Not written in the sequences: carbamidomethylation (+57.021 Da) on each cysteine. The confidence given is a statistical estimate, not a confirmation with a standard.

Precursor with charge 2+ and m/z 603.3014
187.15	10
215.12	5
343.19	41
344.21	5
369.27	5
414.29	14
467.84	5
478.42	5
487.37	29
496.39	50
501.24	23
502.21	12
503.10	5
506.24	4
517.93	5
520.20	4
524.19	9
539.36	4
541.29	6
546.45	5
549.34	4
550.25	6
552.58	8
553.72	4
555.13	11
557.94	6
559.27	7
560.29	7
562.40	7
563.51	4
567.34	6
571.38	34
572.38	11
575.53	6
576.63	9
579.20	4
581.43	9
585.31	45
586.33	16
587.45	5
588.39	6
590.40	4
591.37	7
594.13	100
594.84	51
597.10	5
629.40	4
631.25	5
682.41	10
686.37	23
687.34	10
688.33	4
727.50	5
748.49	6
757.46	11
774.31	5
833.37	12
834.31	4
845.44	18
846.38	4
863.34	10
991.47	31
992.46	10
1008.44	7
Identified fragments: {"y3 +PAR": 343.19, "y4 +A": 414.29, "y5 +S": 501.24, "y6 +Q": 629.40, "y7 +G": 686.37, "y8 +M[+15.9949]": 833.37, "y9^2+ +T": 467.84, "y10 +G": 991.47, "y10^2+": 496.39, "b2 +TL": 215.12, "b5 +GTM[+15.9949]": 520.20, "b9": 863.34, "y10-18^2+": 487.37, "b6-18": 559.27, "b8-18": 774.31, "b9-18": 845.44, "a2": 187.15, "precursor-18^2+": 594.13, "y8 M+1": 834.31, "y10 M+1": 992.46}
Proposed peptide: TLGTM[+15.9949]GQSAPAR (confidence 99%)
PTMs: oxidation on M5; Monoisotopic mass: 1204.5870 Da; Precursor mass error: +1.0 ppm; Bond coverage: 8 of 11; Observed mass: 1204.588 Da; Termini: one end was not made by the enzyme; Stretches of unproven order: T1-L2, P10-R12

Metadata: The sample: run type: standard; material: synthetic tryptic peptide pool. Recorded with CID fragmentation (instrument: Orbitrap Fusion ETD). Expect fragment mass errors of up to 0.5 m/z. The peptides are synthetic standards.